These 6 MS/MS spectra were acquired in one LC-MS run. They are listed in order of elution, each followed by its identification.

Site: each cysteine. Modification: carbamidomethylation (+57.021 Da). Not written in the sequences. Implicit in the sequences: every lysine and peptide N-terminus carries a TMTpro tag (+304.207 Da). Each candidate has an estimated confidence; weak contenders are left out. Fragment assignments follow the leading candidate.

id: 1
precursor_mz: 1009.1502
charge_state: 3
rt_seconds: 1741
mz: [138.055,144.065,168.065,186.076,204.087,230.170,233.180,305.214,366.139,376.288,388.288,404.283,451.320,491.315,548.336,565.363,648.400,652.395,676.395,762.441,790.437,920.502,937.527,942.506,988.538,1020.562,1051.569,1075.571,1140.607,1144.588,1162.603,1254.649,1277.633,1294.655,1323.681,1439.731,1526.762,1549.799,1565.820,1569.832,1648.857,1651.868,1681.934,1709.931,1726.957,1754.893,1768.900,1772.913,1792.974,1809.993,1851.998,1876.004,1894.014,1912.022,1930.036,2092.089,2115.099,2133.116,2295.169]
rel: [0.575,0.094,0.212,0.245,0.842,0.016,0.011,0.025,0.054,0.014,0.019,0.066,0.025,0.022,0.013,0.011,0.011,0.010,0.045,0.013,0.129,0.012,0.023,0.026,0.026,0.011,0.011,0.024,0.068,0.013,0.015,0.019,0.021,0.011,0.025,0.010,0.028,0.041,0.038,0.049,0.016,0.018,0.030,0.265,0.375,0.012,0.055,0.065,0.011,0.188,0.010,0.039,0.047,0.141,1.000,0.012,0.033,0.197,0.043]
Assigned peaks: 451.320 is y1 +K, 565.363 is y2 +N, 652.395 is y3 +S, 937.527 is y6 +PTS, 1051.569 is y7 +N, 1323.681 is y10 +SGQ, 404.283 is b1 +V, 491.315 is b2 +S, 548.336 is b3 +G, 676.395 is b4 +Q, 790.437 is b5 +N, 988.538 is b7 +PT, 1075.571 is b8 +S, 1162.603 is b9 +S, 920.502 is y6-NH3, 1144.588 is b9-H2O, 376.288 is a1, 648.400 is a4, 762.441 is a5, 138.055 is ox HexNAc fragment, 144.065 is ox HexNAc fragment, 168.065 is ox HexNAc-2H2O, 186.076 is ox HexNAc-H2O, 204.087 is ox HexNAc, 366.139 is ox HexHexNAc, 1726.957 is Y0, 1930.036 is Y1, 2133.116 is Y2, 2295.169 is Y3, 305.214 is intact tag
Best hit: VSGQNPTSSN(HexNAc4Hex3)K - 90%
Molecular formula: C110[13C]14H207N21[15N]4O60 | Theoretical neutral mass: 3024.4266 Da | Error: +0.7 ppm | Backbone bonds with an ion: 9 of 10 | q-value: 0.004 | Order not fixed by the main ion series: P6-T7

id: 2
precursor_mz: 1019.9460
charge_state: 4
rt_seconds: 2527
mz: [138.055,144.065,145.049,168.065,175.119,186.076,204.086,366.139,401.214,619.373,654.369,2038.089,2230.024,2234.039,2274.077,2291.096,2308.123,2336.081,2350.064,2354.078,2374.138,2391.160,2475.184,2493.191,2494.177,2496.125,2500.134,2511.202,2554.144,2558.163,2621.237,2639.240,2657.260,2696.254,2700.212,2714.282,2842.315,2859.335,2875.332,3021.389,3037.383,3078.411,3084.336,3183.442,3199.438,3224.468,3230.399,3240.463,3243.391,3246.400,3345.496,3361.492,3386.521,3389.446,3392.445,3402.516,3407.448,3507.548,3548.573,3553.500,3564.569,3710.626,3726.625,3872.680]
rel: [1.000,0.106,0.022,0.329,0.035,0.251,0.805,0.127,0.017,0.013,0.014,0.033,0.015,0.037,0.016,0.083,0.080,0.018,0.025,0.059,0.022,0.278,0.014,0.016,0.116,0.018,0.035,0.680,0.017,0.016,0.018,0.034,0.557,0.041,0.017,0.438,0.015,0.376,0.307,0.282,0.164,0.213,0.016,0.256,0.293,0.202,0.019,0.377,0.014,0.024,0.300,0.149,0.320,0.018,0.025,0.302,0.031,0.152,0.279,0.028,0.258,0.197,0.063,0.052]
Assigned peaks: 175.119 is y1 +R, 401.214 is y3 +PE, 654.369 is y5 +PR, 619.373 is b4, 138.055 is ox HexNAc fragment, 144.065 is ox HexNAc fragment, 168.065 is ox HexNAc-2H2O, 186.076 is ox HexNAc-H2O, 204.086 is ox HexNAc, 366.139 is ox HexHexNAc, 2308.123 is Y0, 2511.202 is Y1, 2657.260 is Y1+Fuc, 2714.282 is Y2
Best hit: GGSLWLN(HexNAc4Hex5Fuc1)CSTNCPRPER - 90%
Molecular formula: C158[13C]7H267N33[15N]2O79S2 | Theoretical neutral mass: 4075.7568 Da | Error: -0.5 ppm | Backbone bonds with an ion: 4 of 16 | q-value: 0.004 | Order not fixed by the main ion series: G1-L4, W5-C12, P13-R14, P15-E16

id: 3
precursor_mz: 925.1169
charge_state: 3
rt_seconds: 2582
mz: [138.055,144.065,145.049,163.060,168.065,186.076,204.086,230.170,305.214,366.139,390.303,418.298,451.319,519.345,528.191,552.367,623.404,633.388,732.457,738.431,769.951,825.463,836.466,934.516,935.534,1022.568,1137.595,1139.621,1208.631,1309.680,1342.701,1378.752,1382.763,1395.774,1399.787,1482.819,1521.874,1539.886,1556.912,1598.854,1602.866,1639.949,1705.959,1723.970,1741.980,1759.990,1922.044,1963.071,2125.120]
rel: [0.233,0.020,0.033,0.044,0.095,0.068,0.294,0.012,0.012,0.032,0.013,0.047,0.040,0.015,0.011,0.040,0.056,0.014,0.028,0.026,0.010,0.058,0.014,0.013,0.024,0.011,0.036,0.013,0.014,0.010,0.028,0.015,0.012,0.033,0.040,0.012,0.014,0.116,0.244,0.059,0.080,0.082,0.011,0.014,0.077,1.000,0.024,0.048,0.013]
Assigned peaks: 451.319 is y1 +K, 552.367 is y2 +T, 623.404 is y3 +A, 738.431 is y4 +D, 825.463 is y5 +S, 1139.621 is y8 +TNV, 418.298 is b1 +I, 519.345 is b2 +T, 633.388 is b3 +N, 732.457 is b4 +V, 934.516 is b6 +SD, 390.303 is a1, 138.055 is ox HexNAc fragment, 144.065 is ox HexNAc fragment, 168.065 is ox HexNAc-2H2O, 186.076 is ox HexNAc-H2O, 204.086 is ox HexNAc, 366.139 is ox HexHexNAc, 528.191 is ox Hex2HexNAc, 1556.912 is Y0, 1759.990 is Y1, 1963.071 is Y2, 2125.120 is Y3, 305.214 is intact tag
Best hit: ITN(HexNAc2Hex5)VSDATK - 90%
Molecular formula: C101[13C]14H195N15[15N]4O57 | Theoretical neutral mass: 2772.3295 Da | Error: -0.2 ppm | Backbone bonds with an ion: 8 of 8 | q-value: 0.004 | Order not fixed by the main ion series: none

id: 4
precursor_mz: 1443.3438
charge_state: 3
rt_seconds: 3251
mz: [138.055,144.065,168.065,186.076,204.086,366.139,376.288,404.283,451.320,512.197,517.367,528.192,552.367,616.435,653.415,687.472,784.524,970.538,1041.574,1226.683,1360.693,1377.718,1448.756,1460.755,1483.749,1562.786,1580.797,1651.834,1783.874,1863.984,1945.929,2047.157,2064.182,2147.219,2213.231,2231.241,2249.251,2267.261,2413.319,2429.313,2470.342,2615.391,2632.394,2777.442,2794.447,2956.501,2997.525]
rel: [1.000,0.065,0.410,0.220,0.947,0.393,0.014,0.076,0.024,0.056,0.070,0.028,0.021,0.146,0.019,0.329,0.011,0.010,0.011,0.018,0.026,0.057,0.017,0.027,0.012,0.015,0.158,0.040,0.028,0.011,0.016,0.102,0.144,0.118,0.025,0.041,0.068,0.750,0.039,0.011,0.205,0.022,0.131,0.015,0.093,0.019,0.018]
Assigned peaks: 451.320 is y1 +K, 552.367 is y2 +T, 653.415 is y3 +T, 1377.718 is y10, 1448.756 is y11 +A, 404.283 is b1 +V, 517.367 is b2 +L, 616.435 is b3 +V, 687.472 is b4 +A, 784.524 is b5 +P, 1360.693 is y10-NH3, 376.288 is a1, 138.055 is ox HexNAc fragment, 144.065 is ox HexNAc fragment, 168.065 is ox HexNAc-2H2O, 186.076 is ox HexNAc-H2O, 204.086 is ox HexNAc, 366.139 is ox HexHexNAc, 512.197 is ox HexHexNAcFuc, 528.192 is ox Hex2HexNAc, 2064.182 is Y0, 2267.261 is Y1, 2413.319 is Y1+Fuc, 2470.342 is Y2, 2632.394 is Y3, 2794.447 is Y4, 2956.501 is Y5
Best hit: VLVAPPSEEANTTK with an N-glycan of about 2264 Da, composition not settled - 90%

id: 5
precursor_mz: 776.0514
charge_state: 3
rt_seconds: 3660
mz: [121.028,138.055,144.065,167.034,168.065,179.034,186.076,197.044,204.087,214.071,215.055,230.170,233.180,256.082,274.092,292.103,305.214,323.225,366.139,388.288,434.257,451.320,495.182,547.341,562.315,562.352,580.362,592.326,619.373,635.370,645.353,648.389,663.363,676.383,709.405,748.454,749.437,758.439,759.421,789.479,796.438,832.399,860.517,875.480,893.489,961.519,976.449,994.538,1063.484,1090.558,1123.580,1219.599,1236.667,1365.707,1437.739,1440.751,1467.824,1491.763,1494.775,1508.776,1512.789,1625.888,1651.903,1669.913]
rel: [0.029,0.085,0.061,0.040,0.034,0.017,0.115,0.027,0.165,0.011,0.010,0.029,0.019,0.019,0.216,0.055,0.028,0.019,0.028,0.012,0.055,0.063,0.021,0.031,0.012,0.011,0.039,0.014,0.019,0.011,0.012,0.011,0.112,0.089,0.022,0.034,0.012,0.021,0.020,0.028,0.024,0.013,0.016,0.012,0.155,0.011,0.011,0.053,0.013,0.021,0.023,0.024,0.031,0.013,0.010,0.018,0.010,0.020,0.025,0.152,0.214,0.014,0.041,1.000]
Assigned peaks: 451.320 is y1 +K, 580.362 is y2 +E, 709.405 is y3 +E, 796.438 is y4 +S, 893.489 is y5 +P, 994.538 is y6 +T, 1123.580 is y7 +E, 1236.667 is y8 +L, 434.257 is b1 +E, 547.341 is b2 +L, 676.383 is b3 +E, 961.519 is b6 +TPS, 1090.558 is b7 +E, 1219.599 is b8 +E, 562.352 is y2-H2O, 875.480 is y5-H2O, 759.421 is b4-H2O, 648.389 is a3, 138.055 is ox HexNAc fragment, 144.065 is ox HexNAc fragment, 168.065 is ox HexNAc-2H2O, 186.076 is ox HexNAc-H2O, 204.087 is ox HexNAc, 274.092 is ox NeuAc-H2O, 292.103 is ox NeuAc, 366.139 is ox HexHexNAc, 1669.913 is Y0, 305.214 is intact tag
Best hit: ELETPSEEK with O-linked sugar of composition HexNAc1Hex1NeuAc1 (+656.228 Da) (unlocalised) - 90%

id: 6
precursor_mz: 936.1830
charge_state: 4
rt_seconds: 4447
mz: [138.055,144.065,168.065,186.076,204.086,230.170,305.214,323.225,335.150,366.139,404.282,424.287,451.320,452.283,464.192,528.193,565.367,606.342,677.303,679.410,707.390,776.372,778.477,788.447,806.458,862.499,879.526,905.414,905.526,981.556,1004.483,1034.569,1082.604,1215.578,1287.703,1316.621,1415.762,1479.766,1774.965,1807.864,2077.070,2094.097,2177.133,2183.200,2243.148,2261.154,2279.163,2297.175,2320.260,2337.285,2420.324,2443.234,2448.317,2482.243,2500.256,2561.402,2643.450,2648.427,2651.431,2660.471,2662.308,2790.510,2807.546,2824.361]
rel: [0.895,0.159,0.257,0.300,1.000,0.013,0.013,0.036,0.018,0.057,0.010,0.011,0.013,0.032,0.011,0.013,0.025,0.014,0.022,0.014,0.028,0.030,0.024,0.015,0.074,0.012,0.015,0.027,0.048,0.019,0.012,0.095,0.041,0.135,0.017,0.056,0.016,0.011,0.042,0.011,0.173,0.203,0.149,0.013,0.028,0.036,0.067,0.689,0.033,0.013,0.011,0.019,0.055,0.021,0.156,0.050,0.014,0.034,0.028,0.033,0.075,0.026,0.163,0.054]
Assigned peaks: 335.150 is y2 +CR, 464.192 is y3 +E, 677.303 is y5 +NV, 776.372 is y6 +V, 905.414 is y7 +E, 1004.483 is y8 +V, 1215.578 is y10 +PN, 1316.621 is y11 +T, 452.283 is b1 +F, 565.367 is b2 +L, 679.410 is b3 +N, 778.477 is b4 +V, 879.526 is b5 +T, 862.499 is b5-NH3, 424.287 is a1, 138.055 is ox HexNAc fragment, 144.065 is ox HexNAc fragment, 168.065 is ox HexNAc-2H2O, 186.076 is ox HexNAc-H2O, 204.086 is ox HexNAc, 366.139 is ox HexHexNAc, 528.193 is ox Hex2HexNAc, 2094.097 is Y0, 2297.175 is Y1, 2443.234 is Y1+Fuc, 2500.256 is Y2, 2662.308 is Y3, 2824.361 is Y4, 305.214 is intact tag
Best hit: FLN(HexNAc5Hex3Fuc1)VTPNVEVNVECR - 90%
Molecular formula: C149[13C]7H254N28[15N]2O72S | Theoretical neutral mass: 3740.7033 Da | Error: -0.1 ppm | Backbone bonds with an ion: 11 of 14 | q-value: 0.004 | Order not fixed by the main ion series: P6-N7, N11-V12, C14-R15

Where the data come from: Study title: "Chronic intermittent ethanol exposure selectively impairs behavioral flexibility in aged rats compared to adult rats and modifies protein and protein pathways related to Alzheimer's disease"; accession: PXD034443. This sample is of Rattus norvegicus origin. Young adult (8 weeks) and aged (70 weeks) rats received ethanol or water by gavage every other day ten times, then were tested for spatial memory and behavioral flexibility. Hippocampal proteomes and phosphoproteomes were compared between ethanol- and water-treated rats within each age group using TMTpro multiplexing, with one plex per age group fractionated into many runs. Cleavage enzyme: trypsin. Instrument = Q Exactive HF.